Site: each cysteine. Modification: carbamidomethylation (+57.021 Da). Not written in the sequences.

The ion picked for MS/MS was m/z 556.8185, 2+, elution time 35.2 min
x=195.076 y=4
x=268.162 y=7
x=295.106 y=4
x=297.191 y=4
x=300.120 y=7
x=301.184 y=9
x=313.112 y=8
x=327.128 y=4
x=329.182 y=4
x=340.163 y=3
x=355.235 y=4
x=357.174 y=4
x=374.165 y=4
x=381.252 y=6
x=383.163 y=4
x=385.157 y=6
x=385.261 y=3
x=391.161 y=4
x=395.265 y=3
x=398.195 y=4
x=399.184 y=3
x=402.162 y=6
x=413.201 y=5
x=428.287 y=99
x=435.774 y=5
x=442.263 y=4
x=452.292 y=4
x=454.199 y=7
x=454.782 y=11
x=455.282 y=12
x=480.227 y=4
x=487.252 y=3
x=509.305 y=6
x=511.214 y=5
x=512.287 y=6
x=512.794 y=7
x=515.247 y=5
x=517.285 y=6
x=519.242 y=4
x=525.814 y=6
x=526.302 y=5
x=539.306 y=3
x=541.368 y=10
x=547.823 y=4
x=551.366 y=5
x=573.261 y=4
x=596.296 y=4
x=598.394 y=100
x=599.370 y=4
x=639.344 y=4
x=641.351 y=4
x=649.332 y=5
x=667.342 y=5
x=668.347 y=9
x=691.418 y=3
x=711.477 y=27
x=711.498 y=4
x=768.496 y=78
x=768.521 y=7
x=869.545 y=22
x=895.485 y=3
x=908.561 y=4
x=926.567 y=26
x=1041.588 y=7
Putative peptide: ADGTGLGLPIAK
Est. probability: 0.99
Modifications: none | Formula: C49H85N13O16 | Calculated mass: 1111.6237 Da | Error: -1.1 ppm | Share of listed intensity explained: 68% | Cleavages seen: 9 of 11 | Protein: histidine kinase (CCNA_01352, A0A0H3C728) | Taxon: Caulobacter vibrioides | Order taken from the database: P9-I10, A11-K12
Assigned peaks: b_4-H2O (327.128); internal GTGL (329.182); a_5 (374.165); internal LGLP (381.252); internal LPIA (395.265); b_5 (402.162); y_4 (428.287); y_10-H2O 2+ (454.782); y_10-H2O 2+ isotope (455.282); a_6 (487.252); y_11-NH3 2+ (512.794); b_6 (515.247); y_5 (541.368); y_6 (598.394); b_8-H2O (667.342); y_7 (711.477); y_8 (768.496); y_9 (869.545); b_10 (895.485); y_10-H2O (908.561); y_10 (926.567); y_11 (1041.588)

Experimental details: The material is from Caulobacter vibrioides NA1000. The sample: strain: NA1000; medium: PYE. enzyme=trypsin. Analysis was carried out on timsTOF Pro.